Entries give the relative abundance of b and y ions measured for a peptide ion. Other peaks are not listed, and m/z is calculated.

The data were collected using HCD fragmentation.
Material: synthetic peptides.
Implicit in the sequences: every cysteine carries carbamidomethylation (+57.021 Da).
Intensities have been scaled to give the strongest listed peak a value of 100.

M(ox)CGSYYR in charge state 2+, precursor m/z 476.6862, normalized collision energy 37
* 175.119 [58] [y1]
* 308.073 [7] [b2]
* 338.182 [60] [y2]
* 365.095 [1] [b3]
* 501.246 [34] [y3]
* 588.278 [35] [y4]
* 645.299 [100] [y5]
* 805.330 [35] [y6]

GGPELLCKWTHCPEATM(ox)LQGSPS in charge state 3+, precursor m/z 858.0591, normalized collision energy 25
* 203.103 [100] [y2]
* 212.103 [1] [b3]
* 290.135 [5] [y3]
* 341.146 [3] [b4]
* 347.156 [2] [y4]
* 454.230 [5] [b5]
* 475.215 [1] [y5]
* 567.314 [5] [b6]
* 640.316 [1] [b11^2]
* 720.332 [3] [b12^2]
* 727.344 [4] [b7]
* 735.334 [1] [y7]
* 833.379 [2] [b14^2]
* 836.382 [1] [y8]
* 855.439 [1] [b8]
* 868.898 [2] [b15^2]
* 919.422 [3] [b16^2]
* 992.939 [10] [b17^2]
* 1041.519 [1] [b9]
* 1049.481 [6] [b18^2]
* 1113.511 [2] [b19^2]
* 1133.514 [2] [y11]
* 1142.021 [2] [b20^2]
* 1279.625 [1] [b11]
* 1430.604 [1] [y13]
* 1439.656 [1] [b12]

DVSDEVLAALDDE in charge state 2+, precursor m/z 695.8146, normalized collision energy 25
* 148.060 [69] [y1]
* 215.103 [19] [b2]
* 263.087 [100] [y2]
* 302.135 [5] [b3]
* 378.114 [69] [y3]
* 417.162 [9] [b4]
* 491.198 [71] [y4]
* 546.204 [45] [b5]
* 562.235 [73] [y5]
* 633.273 [56] [y6]
* 645.273 [61] [b6]
* 746.357 [43] [y7]
* 758.357 [44] [b7]
* 829.394 [56] [b8]
* 845.425 [5] [y8]
* 900.431 [67] [b9]
* 1013.515 [15] [b10]

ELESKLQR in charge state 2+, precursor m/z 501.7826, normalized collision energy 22
* 175.119 [31] [y1]
* 243.134 [53] [b2]
* 303.178 [26] [y2]
* 316.198 [29] [y5^2]
* 372.177 [23] [b3]
* 380.719 [77] [y6^2]
* 416.262 [46] [y3]
* 437.261 [87] [y7^2]
* 459.209 [8] [b4]
* 544.357 [19] [y4]
* 587.304 [6] [b5]
* 631.389 [91] [y5]
* 700.388 [8] [b6]
* 760.431 [100] [y6]
* 828.446 [10] [b7]

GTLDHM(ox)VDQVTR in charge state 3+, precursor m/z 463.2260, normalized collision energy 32
* 159.076 [51] [b2]
* 175.119 [33] [y1]
* 188.121 [1] [y3^2]
* 252.150 [1] [y4^2]
* 262.627 [2] [b5^2]
* 276.167 [63] [y2]
* 309.664 [1] [y5^2]
* 375.235 [71] [y3]
* 387.187 [1] [b4]
* 432.716 [1] [y7^2]
* 443.192 [3] [b8^2]
* 501.245 [62] [y8^2]
* 503.294 [100] [y4]
* 524.246 [6] [b5]
* 558.759 [38] [y9^2]
* 607.280 [9] [b11^2]
* 615.301 [37] [y10^2]
* 618.321 [72] [y5]
* 665.825 [1] [y11^2]
* 671.282 [8] [b6]
* 717.389 [41] [y6]
* 770.350 [4] [b7]
* 864.424 [20] [y7]
* 885.377 [5] [b8]
* 1001.483 [1] [y8]
* 1013.436 [2] [b9]

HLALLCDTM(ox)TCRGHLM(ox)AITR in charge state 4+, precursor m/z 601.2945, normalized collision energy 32
* 175.119 [24] [y1]
* 251.150 [100] [b2]
* 322.187 [27] [b3]
* 360.707 [14] [y6^2]
* 389.251 [7] [y3]
* 435.271 [45] [b4]
* 460.288 [27] [y4]
* 527.255 [27] [y13^3]
* 548.355 [37] [b5]
* 561.590 [14] [b14^3]
* 607.323 [23] [y5]
* 615.813 [12] [y10^2]
* 618.941 [7] [y15^3]
* 656.635 [34] [y16^3]
* 666.337 [37] [y11^2]
* 694.330 [22] [y17^3]
* 718.009 [26] [y18^3]
* 739.855 [15] [y12^2]
* 755.704 [6] [y19^3]
* 790.379 [21] [y13^2]
* 823.413 [28] [b7]
* 841.882 [18] [b14^2]
* 847.892 [24] [y14^2]
* 927.908 [43] [y15^2]
* 984.450 [28] [y16^2]

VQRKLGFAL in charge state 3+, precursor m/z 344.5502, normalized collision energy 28
* 132.102 [100] [y1]
* 203.139 [16] [y2]
* 228.134 [11] [b2]
* 313.211 [5] [b5^2]
* 384.235 [11] [b3]
* 415.256 [15] [b7^2]
* 450.774 [22] [b8^2]
* 466.787 [4] [y8^2]
* 512.330 [11] [b4]
* 625.414 [9] [b5]
* 682.436 [9] [b6]

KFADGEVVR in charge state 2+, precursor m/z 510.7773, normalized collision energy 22
* 175.119 [9] [y1]
* 274.187 [2] [y2]
* 276.171 [25] [b2]
* 347.208 [5] [b3]
* 373.256 [6] [y3]
* 446.730 [5] [y8^2]
* 462.235 [24] [b4]
* 559.320 [35] [y5]
* 648.299 [3] [b6]
* 674.347 [16] [y6]
* 745.384 [68] [y7]
* 747.367 [3] [b7]
* 846.436 [5] [b8]
* 892.452 [100] [y8]

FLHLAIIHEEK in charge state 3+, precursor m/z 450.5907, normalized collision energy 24
* 147.113 [16] [y1]
* 261.160 [25] [b2]
* 271.632 [8] [y4^2]
* 276.155 [7] [y2]
* 398.219 [15] [b3]
* 405.198 [8] [y3]
* 473.287 [5] [b8^2]
* 476.777 [24] [y8^2]
* 537.808 [10] [b9^2]
* 542.257 [21] [y4]
* 545.306 [100] [y9^2]
* 582.340 [13] [b5]
* 601.848 [11] [y10^2]
* 602.330 [11] [b10^2]
* 655.341 [8] [y5]
* 695.424 [13] [b6]
* 768.425 [6] [y6]
* 839.462 [10] [y7]